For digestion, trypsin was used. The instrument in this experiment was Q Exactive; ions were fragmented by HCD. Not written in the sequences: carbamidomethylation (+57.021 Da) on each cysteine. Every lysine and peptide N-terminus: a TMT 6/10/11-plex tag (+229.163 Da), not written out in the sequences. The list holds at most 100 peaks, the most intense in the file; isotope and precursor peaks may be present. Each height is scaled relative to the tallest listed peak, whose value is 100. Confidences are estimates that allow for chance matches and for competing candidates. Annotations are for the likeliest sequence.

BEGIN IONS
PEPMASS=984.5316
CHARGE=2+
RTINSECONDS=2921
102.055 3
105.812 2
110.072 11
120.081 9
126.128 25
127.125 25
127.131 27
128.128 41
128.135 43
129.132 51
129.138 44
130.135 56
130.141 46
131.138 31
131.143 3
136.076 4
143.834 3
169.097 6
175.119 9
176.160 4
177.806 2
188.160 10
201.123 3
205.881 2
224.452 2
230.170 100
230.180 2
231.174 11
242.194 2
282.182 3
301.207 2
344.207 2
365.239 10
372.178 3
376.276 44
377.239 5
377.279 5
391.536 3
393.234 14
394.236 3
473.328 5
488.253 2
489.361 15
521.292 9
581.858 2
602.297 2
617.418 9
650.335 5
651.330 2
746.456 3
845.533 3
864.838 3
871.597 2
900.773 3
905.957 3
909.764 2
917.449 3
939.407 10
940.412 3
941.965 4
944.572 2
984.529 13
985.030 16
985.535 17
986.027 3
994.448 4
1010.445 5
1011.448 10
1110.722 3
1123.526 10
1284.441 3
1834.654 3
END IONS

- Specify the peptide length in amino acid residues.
  It contains 12 residues.

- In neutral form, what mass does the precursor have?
  Applying (m/z − 1.00728) × 2 yields 1967.049 Da.

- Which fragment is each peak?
  376.276 y1; 489.361 y2; 617.418 y3; 746.456 y4; 845.533 y5; 393.234 b1; 521.292 b2; 650.335 b3; 939.407 b5; 1010.445 b6; 1123.526 b7; 365.239 a1; 984.529 prec 2+; 102.055 Imm-E; 136.076 Imm-Y; 230.170 intact tag; 126.128 tag reporter; 127.125 tag reporter; 127.131 tag reporter; 128.128 tag reporter; 128.135 tag reporter; 129.132 tag reporter; 129.138 tag reporter; 130.135 tag reporter; 130.141 tag reporter; 131.138 tag reporter; 131.143 tag reporter; 231.174 intact tag isotope; 377.279 y1 isotope; 394.236 b1 isotope; 940.412 b5 isotope; 985.030 prec 2+ isotope; 985.535 prec 2+ 2nd isotope

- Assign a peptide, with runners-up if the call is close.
  YQECEALVEQLK
Probability: 99%